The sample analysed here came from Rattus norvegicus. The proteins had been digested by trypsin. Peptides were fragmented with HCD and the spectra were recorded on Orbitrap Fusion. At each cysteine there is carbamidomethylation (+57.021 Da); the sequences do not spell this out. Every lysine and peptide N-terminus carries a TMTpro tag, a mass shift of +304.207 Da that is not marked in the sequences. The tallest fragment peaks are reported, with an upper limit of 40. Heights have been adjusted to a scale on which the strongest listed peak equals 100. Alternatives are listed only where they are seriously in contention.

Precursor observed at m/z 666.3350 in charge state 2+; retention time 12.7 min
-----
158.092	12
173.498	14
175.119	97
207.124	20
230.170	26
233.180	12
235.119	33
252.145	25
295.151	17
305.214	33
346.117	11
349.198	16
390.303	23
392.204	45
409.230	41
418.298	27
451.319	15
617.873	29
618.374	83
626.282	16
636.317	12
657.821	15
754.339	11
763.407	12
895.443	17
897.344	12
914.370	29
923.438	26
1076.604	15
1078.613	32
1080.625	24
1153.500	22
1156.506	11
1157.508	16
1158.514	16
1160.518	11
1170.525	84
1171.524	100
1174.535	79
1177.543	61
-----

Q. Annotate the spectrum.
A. 175.12 y1 +R, 409.23 y3 +PH, 626.28 y5 +GC, 754.34 y6 +Q, 914.37 y7 +C, 418.30 b1 +I, 763.41 b4 +CQG, 923.44 b5 +C, 158.09 y1-NH3, 295.15 y2-NH3, 392.20 y3-NH3, 897.34 y7-NH3, 390.30 a1, 895.44 a5, 657.82 p-NH3²⁺, 346.12 int CQG, 305.21 whole tag

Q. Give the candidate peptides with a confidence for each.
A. ICQGCPHR (firm, 99%)

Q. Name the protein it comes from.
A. ubiquitinyl hydrolase 1 (Usp9x, A0A0G2K2C7), residues 1728 to 1735; the same sequence is also encoded elsewhere (other genes: 1).

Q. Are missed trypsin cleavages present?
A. Missed cleavages: none.

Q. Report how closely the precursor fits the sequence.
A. The mass error is -0.3 ppm, as the calculated m/z is 666.3352.

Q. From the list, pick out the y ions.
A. y1, y3, y5, y6 and y7.